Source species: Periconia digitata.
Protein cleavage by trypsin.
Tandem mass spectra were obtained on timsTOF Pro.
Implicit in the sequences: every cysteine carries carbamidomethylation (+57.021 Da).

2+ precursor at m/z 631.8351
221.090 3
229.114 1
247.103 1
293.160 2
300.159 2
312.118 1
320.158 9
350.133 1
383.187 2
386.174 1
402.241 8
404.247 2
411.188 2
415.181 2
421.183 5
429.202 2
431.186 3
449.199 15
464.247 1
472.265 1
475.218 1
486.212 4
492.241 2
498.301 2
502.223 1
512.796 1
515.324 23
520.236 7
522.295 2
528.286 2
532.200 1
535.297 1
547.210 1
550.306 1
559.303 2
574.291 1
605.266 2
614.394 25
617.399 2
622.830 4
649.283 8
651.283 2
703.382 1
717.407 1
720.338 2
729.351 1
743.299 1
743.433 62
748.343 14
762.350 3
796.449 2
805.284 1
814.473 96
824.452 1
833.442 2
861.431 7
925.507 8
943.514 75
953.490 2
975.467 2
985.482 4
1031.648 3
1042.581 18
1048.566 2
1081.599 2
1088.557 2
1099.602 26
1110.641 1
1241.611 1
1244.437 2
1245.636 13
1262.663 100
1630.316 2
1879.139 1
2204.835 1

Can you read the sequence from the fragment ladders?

Neutral mass 1261.656 Da (precursor m/z 631.8351, 2+).

Reading from the C-terminal end, the y series starts at water plus a proton (19.018):
y? 402.241: +383.223 = unidentified residues
y? 515.324: +113.083 = L/I
y? 614.394: +99.070 = V
y? 743.433: +129.039 = E
y? 814.473: +71.040 = A
y? 943.514: +129.041 = E
y? 1042.581: +99.067 = V
y? 1099.602: +57.021 = G
From the last y ion up to MH+: 163.06 = Y

b ions in order from the N-terminus, measured from a proton (1.007):
b2 221.090: +220.083 = possibly G + Y (order not shown)
b3 320.158: +99.068 = V
b4 449.199: +129.041 = E
b5 520.236: +71.037 = A
b6 649.283: +129.047 = E
b7 748.343: +99.060 = V
b8 861.431: +113.088 = L/I
b9 975.467: +114.036 = N
b10 1088.557: +113.090 = L/I
The gap from the last b ion to the whole peptide (MH+, less water) is 156.10, which corresponds to R

The matched peptide reads YGVEAEVLNLR and has a calculated mass of 1261.667 Da. The masses do not tell L from I, so that choice is not read from the ladders.

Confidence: confident
Assignments: {"y3": 402.241, "y4": 515.324, "y5": 614.394, "y6": 743.433, "y7": 814.473, "y8": 943.514, "y8^2": 472.265, "y9": 1042.581, "y10": 1099.602, "y10^2": 550.306, "b2": 221.090, "b3": 320.158, "b4": 449.199, "b5": 520.236, "b6": 649.283, "b7": 748.343, "b8": 861.431, "b9": 975.467, "b10": 1088.557, "y4-NH3": 498.301, "y7-H2O": 796.449, "y8-H2O": 925.507, "y9-H2O^2": 512.796, "y10-H2O": 1081.599, "b4-H2O": 431.186, "b5-H2O": 502.223, "a5": 492.241, "precursor-H2O^2": 622.830, "precursor": 1262.663}